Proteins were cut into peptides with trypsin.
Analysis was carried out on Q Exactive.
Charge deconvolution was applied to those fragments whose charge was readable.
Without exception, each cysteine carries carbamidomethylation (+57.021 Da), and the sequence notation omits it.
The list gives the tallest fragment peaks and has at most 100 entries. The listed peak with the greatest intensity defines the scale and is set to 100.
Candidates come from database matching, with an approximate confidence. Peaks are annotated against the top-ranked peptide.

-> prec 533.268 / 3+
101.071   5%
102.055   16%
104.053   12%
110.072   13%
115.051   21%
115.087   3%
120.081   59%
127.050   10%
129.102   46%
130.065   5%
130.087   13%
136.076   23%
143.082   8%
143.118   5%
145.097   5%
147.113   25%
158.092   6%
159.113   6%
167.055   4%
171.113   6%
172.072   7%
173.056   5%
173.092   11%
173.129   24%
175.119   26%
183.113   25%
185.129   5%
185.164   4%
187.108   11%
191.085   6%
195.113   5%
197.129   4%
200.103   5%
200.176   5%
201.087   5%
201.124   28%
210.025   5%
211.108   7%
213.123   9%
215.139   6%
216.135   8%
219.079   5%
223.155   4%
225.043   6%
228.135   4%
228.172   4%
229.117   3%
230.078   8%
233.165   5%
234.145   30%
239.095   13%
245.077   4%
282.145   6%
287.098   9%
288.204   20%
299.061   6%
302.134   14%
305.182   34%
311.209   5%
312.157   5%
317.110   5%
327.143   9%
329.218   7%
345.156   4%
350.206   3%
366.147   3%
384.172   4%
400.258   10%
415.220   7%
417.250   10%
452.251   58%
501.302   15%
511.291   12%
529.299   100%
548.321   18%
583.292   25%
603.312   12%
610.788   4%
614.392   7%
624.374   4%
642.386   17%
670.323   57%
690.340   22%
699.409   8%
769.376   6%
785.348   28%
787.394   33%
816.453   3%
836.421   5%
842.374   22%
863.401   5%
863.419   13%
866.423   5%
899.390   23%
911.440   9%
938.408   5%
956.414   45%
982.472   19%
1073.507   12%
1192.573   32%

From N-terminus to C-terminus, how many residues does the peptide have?
Length: 16 residues.

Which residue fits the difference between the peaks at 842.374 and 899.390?
The two peaks differ by 57.016; this matches glycine (G), residue mass 57.021.

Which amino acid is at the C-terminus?
Lysine, symbol K.

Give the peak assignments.
147.113 y1, 234.145 y2, 305.182 y3, 452.251 y4, 583.292 y5, 670.323 y6, 785.348 y7, 842.374 y8, 899.390 y9, 956.414 y10, 228.172 b2, 329.218 b3, 400.258 b4, 529.299 b5, 642.386 b6, 699.409 b7, 350.206 b7++, 129.102 y1-H2O, 130.087 y1-NH3, 216.135 y2-H2O, 384.172 y7-H2O++, 938.408 y10-H2O, 311.209 b3-H2O, 511.291 b5-H2O, 624.374 b6-H2O, 911.440 b10-NH3, 200.176 a2, 501.302 a5, 614.392 a6, 115.051 GG internal, 143.118 LG-CO internal, 145.097 TA-CO internal, 171.113 LG internal, 172.072 GGG internal, 173.056 GD internal, 173.092 TA internal, 173.129 VT-CO internal, 183.113 VT-H2O internal, 191.085 SM-CO internal, 201.087 AE internal, 201.124 VT internal, 219.079 SM internal, 228.135 LGG internal, 230.078 GGD internal, 287.098 GGGD internal, 302.134 TAE internal, 317.110 GGDS internal, 366.147 SMF internal, 415.220 TAEL internal, 102.055 imm E, 104.053 imm M, 120.081 imm F

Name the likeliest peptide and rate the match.
KVTAELGGGDSMFASK (near certain)

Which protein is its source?
Glycerol kinase, glycosomal (GK, Q9NJP9), residues 115 to 130.

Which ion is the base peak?
m/z 529.299 is assigned as b5, that is, the first 5 residues (KVTAE), charge 1+.

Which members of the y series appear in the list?
y1, y2, y3, y4, y5, y6, y7, y8, y9 and y10.